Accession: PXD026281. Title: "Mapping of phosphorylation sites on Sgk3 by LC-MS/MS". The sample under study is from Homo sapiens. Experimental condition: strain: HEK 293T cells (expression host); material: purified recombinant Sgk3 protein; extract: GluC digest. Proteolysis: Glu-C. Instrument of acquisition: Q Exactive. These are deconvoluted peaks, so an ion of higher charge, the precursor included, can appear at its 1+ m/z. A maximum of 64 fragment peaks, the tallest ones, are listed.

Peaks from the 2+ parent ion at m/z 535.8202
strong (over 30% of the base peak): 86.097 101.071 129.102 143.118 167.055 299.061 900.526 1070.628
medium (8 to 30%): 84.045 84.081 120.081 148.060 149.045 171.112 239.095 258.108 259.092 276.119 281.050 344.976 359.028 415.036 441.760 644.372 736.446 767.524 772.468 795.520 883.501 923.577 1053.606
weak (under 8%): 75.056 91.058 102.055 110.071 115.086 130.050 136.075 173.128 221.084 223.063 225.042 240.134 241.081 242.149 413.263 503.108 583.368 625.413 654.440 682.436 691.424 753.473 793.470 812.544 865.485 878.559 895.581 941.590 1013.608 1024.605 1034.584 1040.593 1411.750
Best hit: GIQKRVIQE, probability 0.99
Chemical formula: C46H83N15O14
Calculated monoisotopic mass: 1069.6244 Da
Protein: AH receptor-interacting protein (AIP, O00170)
Protein positions: 12-20
Protein's organism: Homo sapiens
Observed mass: 1069.626 Da
Specificity: one end was not made by the enzyme
Peak assignments:
| m/z | ion |
|---|---|
| 1070.63 | prec |
| 143.12 | a(2) |
| 86.10 | imm. L/I |
| 900.53 | y(7) |
| 101.07 | imm. Q |
| 84.08 | imm. K-17 |
| 767.52 | a(7) |
| 258.11 | y(2)-18 |
| 171.11 | b(2) |
| 772.47 | y(6) |
| 259.09 | y(2)-17 |
| 84.05 | imm. E-18 |
| 883.50 | y(7)-17 |
| 795.52 | b(7) |
| 148.06 | y(1) |
| 441.76 | y(7)-18^2 |
| 644.37 | y(5) |
| 276.12 | y(2) |
| 923.58 | b(8) |
| 102.06 | imm. E |
| 654.44 | a(6) |
| 583.37 | b(5) |
| 682.44 | b(6) |
| 130.05 | y(1)-18 |
| 1013.61 | y(8) |
| 895.58 | a(8) |
| 413.26 | int(QKR) |